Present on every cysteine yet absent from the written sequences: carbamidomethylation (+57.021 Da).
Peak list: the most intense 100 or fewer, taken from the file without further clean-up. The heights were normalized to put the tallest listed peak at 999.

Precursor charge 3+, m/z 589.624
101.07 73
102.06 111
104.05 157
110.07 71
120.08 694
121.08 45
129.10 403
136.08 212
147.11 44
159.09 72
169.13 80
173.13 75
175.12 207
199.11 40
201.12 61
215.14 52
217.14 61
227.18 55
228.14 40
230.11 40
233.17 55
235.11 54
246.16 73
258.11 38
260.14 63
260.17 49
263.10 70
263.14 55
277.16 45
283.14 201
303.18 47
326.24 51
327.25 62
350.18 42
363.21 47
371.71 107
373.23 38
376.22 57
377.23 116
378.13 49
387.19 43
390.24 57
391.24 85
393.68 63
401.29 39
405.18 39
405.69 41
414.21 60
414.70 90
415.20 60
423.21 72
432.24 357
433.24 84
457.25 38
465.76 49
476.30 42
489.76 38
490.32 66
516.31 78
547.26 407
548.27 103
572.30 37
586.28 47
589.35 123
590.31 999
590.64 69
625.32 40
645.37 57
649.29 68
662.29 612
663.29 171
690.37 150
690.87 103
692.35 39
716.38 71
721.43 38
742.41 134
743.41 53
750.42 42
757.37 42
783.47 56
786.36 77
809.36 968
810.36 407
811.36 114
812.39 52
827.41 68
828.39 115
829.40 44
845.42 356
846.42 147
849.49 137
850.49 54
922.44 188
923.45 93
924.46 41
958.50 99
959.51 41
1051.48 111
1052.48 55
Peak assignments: 809.36 = y6; 120.08 = immonium F; 662.29 = y5; 810.36 = y6 M+1; 547.26 = y4; 432.24 = y3; 845.42 = b7; 175.12 = y1; 922.44 = y7; 663.29 = y5 M+1; 104.05 = immonium M; 846.42 = b7 M+1; 828.39 = b7-NH3; 811.36 = y6 M+2; 102.06 = immonium E; 1051.48 = y8; 548.27 = y4 M+1; 958.50 = b8; 923.45 = y7 M+1; 414.70 = b7-NH3 2+; 433.24 = y3 M+1; 101.07 = immonium Q; 246.16 = y2; 159.09 = immonium W; 423.21 = b7 2+; 716.38 = b6; 263.10 = int. FD; 827.41 = b7-H2O; 260.14 = b2; 414.21 = b7-H2O 2+; 415.20 = b7-NH3 2+ M+1; 1052.48 = y8 M+1; 235.11 = int. FD-CO; 378.13 = int. FDD; 121.08 = immonium F M+1; 829.40 = b7-NH3 M+1; 350.18 = b6-NH3 2+; 924.46 = y7 M+2; 959.51 = b8 M+1; 228.14 = int. LN; 230.11 = int. TQ; 373.23 = b3; 258.11 = int. QE
Candidate sequences:
1) MKLNTQEIFDDWAR | 98%
Calculated mass: 1765.8458 Da | Share of listed intensity explained: 57% | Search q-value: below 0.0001 | Protein match: Cytoplasmic dynein 1 heavy chain 1 (Dync1h1, Q9JHU4) | Order taken from the database: M1-K2, N4-Q6

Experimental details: The specimen is from Mus musculus. Conditions of this sample: genotype: wild type; health: healthy. Proteins were digested with trypsin. Spectra were acquired by HCD fragmentation; the instrument was Q Exactive HF-X.